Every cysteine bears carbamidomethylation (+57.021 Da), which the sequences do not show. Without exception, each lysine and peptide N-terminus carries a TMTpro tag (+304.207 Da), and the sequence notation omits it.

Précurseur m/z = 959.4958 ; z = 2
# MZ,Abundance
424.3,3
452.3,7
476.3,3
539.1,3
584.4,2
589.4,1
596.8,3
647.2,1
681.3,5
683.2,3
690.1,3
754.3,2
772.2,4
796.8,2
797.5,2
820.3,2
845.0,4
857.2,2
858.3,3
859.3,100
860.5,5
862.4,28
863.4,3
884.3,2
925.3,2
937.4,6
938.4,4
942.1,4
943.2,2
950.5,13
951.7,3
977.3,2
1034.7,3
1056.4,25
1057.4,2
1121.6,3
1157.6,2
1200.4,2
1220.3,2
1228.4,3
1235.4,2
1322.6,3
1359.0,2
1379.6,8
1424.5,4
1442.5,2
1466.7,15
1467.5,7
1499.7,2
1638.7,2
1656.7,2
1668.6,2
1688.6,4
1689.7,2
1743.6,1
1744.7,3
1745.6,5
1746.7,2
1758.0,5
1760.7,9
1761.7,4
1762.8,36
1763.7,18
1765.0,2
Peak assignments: y8 = 862.4 | b8 = 1056.4 | y15 = 1466.7 | p-H2O 2+ = 950.5 | y14 = 1379.6 | b1 = 452.3 | y15 iso1 = 1467.5 | y14-H2O 2+ = 681.3 | y13 = 1322.6 | y11 = 1121.6 | y8 iso1 = 863.4 | y4 = 476.3 | a1 = 424.3 | b10 = 1228.4 | y12 = 1235.4 | b5 = 797.5 | b9 = 1157.6 | b8 iso1 = 1057.4 | y5 = 589.4
Likeliest peptide: FSGSNSGN[Deamidated]TATLTISR
Confidence: 99%
Modified residues: deamidation on N8 | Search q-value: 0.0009 | Precursor neutral mass: 1916.977 Da | Order not fixed by the main ion series: S6-N8, T13-R16

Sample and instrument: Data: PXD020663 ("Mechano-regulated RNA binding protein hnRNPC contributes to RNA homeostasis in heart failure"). Sample from Homo sapiens. Protease used: trypsin. Fragmentation was carried out by CID, with Orbitrap Fusion Lumos as the instrument. Fragment m/z values are accurate only to about 0.5.